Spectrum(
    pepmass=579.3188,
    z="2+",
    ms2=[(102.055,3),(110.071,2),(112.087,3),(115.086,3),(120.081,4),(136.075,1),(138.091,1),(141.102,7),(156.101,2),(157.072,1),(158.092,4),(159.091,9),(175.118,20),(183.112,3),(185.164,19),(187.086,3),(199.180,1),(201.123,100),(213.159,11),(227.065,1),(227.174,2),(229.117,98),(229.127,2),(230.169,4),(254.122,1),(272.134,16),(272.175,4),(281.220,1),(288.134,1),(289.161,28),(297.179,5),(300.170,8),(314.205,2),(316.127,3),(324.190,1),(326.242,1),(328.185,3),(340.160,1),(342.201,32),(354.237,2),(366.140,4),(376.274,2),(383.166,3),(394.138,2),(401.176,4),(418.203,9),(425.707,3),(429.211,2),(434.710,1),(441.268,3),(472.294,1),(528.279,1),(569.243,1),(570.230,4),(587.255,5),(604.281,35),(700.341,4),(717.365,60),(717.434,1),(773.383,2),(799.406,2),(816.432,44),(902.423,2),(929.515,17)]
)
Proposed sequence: DLLVLWENR
Confidence in the match: 99%
Chemical formula: C53H84N14O15
Precursor error: -0.9 ppm
Matched intensity: 88%
Bond coverage: 7 of 8
Source protein: Spectrin beta chain (NEMVEDRAFT_v1g165235, A7S1C0)
What each peak is:
102.055,imm E
112.087,imm R-NH3
158.092,y1-NH3
159.091,imm W
175.118,y1
185.164,internal-LV-CO
199.180,internal-LL-CO
201.123,a2
213.159,internal-LV
227.174,internal-LL
229.117,b2
272.134,y2-NH3
272.175,internal-LW-CO
288.134,internal-WE-CO
289.161,y2
300.170,internal-LW
314.205,a3
316.127,internal-WE
324.190,b3-H2O
326.242,internal-LLV
342.201,b3
401.176,y3-NH3
418.203,y3
429.211,internal-LWE
441.268,b4
528.279,internal-VLWE
587.255,y4-NH3
604.281,y4
700.341,y5-NH3
717.365,y5
799.406,y6-NH3
816.432,y6
929.515,y7

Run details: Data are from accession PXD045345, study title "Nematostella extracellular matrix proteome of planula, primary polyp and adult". Sample origin: Nematostella vectensis. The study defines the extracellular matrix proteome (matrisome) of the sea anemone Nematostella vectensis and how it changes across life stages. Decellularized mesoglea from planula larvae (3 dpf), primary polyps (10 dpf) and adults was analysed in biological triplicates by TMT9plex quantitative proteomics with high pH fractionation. Enzyme: trypsin. The experiment used Q Exactive as its mass spectrometer.